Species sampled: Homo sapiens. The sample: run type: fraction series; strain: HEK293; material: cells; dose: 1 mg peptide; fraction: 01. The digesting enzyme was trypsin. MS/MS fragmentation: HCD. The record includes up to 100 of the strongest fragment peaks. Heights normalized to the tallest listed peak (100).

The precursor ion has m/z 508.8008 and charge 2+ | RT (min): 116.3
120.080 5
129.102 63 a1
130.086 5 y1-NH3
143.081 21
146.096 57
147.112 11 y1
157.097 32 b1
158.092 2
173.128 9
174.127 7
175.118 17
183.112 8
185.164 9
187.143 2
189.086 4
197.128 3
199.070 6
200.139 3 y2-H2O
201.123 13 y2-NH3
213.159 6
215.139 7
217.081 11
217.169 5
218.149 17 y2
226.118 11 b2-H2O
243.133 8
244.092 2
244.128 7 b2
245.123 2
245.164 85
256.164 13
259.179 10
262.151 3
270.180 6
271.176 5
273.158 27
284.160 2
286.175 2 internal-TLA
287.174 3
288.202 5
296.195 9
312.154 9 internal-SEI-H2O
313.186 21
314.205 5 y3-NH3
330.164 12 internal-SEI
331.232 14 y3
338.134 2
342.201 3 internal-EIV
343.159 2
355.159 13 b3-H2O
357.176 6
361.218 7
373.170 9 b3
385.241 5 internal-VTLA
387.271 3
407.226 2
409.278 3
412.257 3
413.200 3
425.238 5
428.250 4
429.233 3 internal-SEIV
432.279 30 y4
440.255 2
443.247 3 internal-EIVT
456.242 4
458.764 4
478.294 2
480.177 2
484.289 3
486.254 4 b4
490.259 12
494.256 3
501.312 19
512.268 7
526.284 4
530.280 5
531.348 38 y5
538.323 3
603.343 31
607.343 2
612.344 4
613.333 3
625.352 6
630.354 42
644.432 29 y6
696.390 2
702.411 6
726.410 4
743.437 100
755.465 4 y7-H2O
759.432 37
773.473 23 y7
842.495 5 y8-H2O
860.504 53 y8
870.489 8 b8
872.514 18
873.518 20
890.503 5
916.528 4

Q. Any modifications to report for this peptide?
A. Yes, the peptide has carbamylation on the N-terminus.

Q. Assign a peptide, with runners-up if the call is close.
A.
#1 [+43.0058]-LSEIVTLAK [confident]

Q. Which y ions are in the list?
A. y1, y2, y3, y4, y5, y6, y7 and y8.

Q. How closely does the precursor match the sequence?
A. Using the theoretical m/z of 508.8030, one obtains an error of -4.2 ppm.

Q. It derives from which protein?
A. Succinate--CoA ligase [ADP-forming] subunit beta, mitochondrial (SUCLA2, Q9P2R7), residues 443 to 451.